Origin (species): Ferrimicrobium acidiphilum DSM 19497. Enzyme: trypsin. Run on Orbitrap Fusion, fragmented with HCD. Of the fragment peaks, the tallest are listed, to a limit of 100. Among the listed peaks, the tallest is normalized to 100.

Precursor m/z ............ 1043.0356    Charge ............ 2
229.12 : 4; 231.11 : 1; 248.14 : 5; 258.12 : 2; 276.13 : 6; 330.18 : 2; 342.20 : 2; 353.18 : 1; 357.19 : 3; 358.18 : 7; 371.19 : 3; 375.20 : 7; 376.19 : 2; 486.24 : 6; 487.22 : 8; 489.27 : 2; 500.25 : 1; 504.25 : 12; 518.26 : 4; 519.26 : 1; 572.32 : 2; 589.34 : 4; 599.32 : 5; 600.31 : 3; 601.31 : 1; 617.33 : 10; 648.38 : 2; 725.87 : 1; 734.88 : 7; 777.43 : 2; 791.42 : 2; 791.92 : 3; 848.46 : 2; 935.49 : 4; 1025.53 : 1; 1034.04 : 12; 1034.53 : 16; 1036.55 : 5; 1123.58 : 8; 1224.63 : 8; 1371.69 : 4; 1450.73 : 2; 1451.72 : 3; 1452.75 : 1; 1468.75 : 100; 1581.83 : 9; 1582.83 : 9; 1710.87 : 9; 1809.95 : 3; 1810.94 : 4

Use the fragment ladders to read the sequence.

The precursor appears at m/z 1043.0356 with charge 2+; its neutral mass is 2084.057 Da.

Reading the y ions from the C-terminus, with water plus a proton (19.018) as the start:
y 648.38: +629.36 = an open gap
y 777.43: +129.05 = E
y 848.46: +71.03 = A
y 935.49: +87.03 = S
y 1036.55: +101.06 = T
y 1123.58: +87.03 = S
y 1224.63: +101.05 = T
y 1371.69: +147.06 = F
y 1468.75: +97.06 = P
y 1581.83: +113.08 = L/I
y 1710.87: +129.04 = E
y 1809.95: +99.08 = V
Remainder from the last y ion to MH+: 275.11 = a gap that could be F + Q, or K + M(+15.99), or M(+15.99) + Q

b ladder, read from the N-terminal end, beginning with a proton (1.007):
b2 276.13: +275.12 = a gap that could be F + Q, or K + M(+15.99)
b3 375.20: +99.07 = V
b4 504.25: +129.05 = E
b5 617.33: +113.08 = L/I

Combined: [275.12 Da]VELPFTSTSAE[629.36 Da]. These steps give only the mass of each gap. Mass does not tell L from I, so L stands for either.

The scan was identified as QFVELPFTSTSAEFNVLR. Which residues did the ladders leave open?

QF weighs 275.127, for the gap of 275.12.
FNVLR weighs 629.365, for the gap of 629.36.
Its calculated mass is 2084.058 Da, and the precursor gives 2084.057.

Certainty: 99%
Annotation: 229.12 = int. VE; 248.14 = a2; 258.12 = b2-18; 276.13 = b2; 342.20 = int. VEL; 357.19 = b3-18; 358.18 = b3-17; 375.20 = b3; 486.24 = b4-18; 487.22 = b4-17; 489.27 = int. FVEL; 504.25 = b4; 589.34 = a5; 599.32 = b5-18; 617.33 = b5; 648.38 = y5; 725.87 = y13-18^2; 734.88 = y13^2; 777.43 = y6; 791.42 = y14^2; 791.92 = y14^2+i; 848.46 = y7; 935.49 = y8; 1034.04 = precursor-18^2; 1034.53 = precursor-17^2; 1036.55 = y9; 1123.58 = y10; 1224.63 = y11; 1371.69 = y12; 1450.73 = y13-18; 1451.72 = y13-17; 1468.75 = y13; 1581.83 = y14; 1582.83 = y14+i; 1710.87 = y15; 1809.95 = y16